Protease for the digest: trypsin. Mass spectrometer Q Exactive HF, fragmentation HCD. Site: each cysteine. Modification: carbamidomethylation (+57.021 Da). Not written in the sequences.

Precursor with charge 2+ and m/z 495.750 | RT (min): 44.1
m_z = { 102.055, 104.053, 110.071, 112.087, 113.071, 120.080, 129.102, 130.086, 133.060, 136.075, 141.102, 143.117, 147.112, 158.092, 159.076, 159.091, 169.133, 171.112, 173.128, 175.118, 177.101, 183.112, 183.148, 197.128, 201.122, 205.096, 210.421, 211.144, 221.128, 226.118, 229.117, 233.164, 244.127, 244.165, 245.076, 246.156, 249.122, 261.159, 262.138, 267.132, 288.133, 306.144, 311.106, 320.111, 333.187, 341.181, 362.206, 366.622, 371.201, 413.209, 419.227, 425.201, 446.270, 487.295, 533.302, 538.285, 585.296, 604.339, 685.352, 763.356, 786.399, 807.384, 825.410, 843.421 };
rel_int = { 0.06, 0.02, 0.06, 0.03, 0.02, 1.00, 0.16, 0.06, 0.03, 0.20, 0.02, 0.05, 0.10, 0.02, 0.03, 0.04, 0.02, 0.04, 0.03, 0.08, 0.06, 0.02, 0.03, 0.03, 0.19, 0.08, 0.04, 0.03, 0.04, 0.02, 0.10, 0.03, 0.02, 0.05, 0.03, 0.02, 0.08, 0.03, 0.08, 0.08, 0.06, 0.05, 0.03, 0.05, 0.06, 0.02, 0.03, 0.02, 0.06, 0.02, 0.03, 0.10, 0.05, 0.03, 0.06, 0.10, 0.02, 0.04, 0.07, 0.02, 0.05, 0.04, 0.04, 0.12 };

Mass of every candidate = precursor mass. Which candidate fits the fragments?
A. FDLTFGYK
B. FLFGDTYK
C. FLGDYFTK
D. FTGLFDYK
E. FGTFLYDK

(E)
How many b and y ions does each candidate match? 2 for A, 3 for B, 3 for C, 7 for D and 9 for E.

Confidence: 0.99
Labelled peaks:
120.080,imm F
129.102,y1-H2O+
130.086,y1-NH3+
136.075,imm Y
147.112,y1+
159.076,GT internal
177.101,a2+
205.096,b2+
221.128,TF-CO internal
233.164,FL-CO internal
244.127,y2-H2O+
249.122,TF internal
261.159,FL internal
262.138,y2+
288.133,b3-H2O+
306.144,b3+
362.206,TFL internal
413.209,y7-H2O++
419.227,GTFL internal
425.201,y3+
538.285,y4+
685.352,y5+
786.399,y6+
825.410,y7-H2O+
843.421,y7+